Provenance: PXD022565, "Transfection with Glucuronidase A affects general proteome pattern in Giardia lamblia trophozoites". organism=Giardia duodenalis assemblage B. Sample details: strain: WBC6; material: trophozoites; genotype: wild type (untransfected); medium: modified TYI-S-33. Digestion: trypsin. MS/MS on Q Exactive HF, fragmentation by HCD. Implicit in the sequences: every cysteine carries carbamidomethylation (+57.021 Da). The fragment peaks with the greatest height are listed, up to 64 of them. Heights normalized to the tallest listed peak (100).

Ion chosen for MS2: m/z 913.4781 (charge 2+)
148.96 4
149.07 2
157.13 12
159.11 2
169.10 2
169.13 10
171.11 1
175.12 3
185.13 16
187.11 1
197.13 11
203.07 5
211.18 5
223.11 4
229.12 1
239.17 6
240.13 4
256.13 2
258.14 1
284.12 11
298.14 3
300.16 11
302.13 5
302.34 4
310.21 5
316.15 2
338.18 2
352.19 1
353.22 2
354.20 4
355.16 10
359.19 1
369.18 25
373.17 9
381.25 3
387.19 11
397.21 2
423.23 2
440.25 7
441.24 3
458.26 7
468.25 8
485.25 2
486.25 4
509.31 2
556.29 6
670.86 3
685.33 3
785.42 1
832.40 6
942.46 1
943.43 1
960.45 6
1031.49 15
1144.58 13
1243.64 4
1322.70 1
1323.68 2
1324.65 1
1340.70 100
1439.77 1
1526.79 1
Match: ALDSVPVLAQFEAFYR (99%)
Modifications: none
Explained intensity: 80%
Bonds covered: 14 of 15
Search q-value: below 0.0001
Peak identities: 1340.70: y11, 369.18: b4-H2O, 185.13: b2, 1031.49: y8, 1144.58: y9, 157.13: a2, 300.16: b3, 284.12: int(DSV-H2O), 387.19: b4, 197.13: int(VP), 169.13: int(VP-CO), 468.25: b5-H2O, 458.26: a5, 960.45: y7, 556.29: y4, 832.40: y6, 310.21: int(PVL), 203.07: int(DS), 302.13: int(DSV), 1243.64: y10, 486.25: b5, 175.12: y1, 381.25: int(PVLA), 298.14: int(LDS-H2O), 685.33: y5, 670.86: y11++, 485.25: y3, 338.18: y2, 509.31: int(PVLAQ), 316.15: int(LDS), 159.11: int(SV-CO), 169.10: int(SV-H2O), 1439.77: y12, 187.11: int(SV), 359.19: a4, 229.12: int(LD), 943.43: y7-NH3, 1526.79: y13